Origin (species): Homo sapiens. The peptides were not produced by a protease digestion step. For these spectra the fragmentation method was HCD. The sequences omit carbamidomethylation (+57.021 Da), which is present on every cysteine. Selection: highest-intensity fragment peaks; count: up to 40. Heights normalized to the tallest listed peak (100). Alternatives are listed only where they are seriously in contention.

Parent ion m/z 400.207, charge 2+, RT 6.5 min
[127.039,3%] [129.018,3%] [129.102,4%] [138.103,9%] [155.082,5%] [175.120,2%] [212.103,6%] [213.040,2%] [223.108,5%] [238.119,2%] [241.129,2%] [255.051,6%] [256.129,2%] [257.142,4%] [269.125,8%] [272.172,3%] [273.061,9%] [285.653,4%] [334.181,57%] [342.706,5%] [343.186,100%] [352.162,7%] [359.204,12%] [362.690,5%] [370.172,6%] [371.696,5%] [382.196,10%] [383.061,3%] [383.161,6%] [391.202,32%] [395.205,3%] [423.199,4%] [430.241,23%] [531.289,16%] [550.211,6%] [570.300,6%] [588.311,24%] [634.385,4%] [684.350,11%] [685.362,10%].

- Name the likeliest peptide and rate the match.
  GGPGTASRP
How sure: 99%

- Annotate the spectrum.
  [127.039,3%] [unassigned] [129.018,3%] [unassigned] [129.102,4%] [unassigned] [138.103,9%] [unassigned] [155.082,5%] [GP internal] [175.120,2%] [unassigned] [212.103,6%] [b3] [213.040,2%] [unassigned] [223.108,5%] [unassigned] [238.119,2%] [PGT-H2O internal] [241.129,2%] [a4] [255.051,6%] [unassigned] [256.129,2%] [PGT internal] [257.142,4%] [y5-H2O++] [269.125,8%] [b4] [272.172,3%] [y2] [273.061,9%] [unassigned] [285.653,4%] [y6-H2O++] [334.181,57%] [y7-H2O++] [342.706,5%] [unassigned] [343.186,100%] [y7++] [352.162,7%] [b5-H2O] [359.204,12%] [y3] [362.690,5%] [y8-H2O++] [370.172,6%] [b5] [371.696,5%] [y8++] [382.196,10%] [unassigned] [383.061,3%] [unassigned] [383.161,6%] [unassigned] [391.202,32%] [prec-H2O++] [395.205,3%] [unassigned] [423.199,4%] [b6-H2O] [430.241,23%] [y4] [531.289,16%] [y5] [550.211,6%] [unassigned] [570.300,6%] [y6-H2O] [588.311,24%] [y6] [634.385,4%] [unassigned] [684.350,11%] [b8] [685.362,10%] [y7].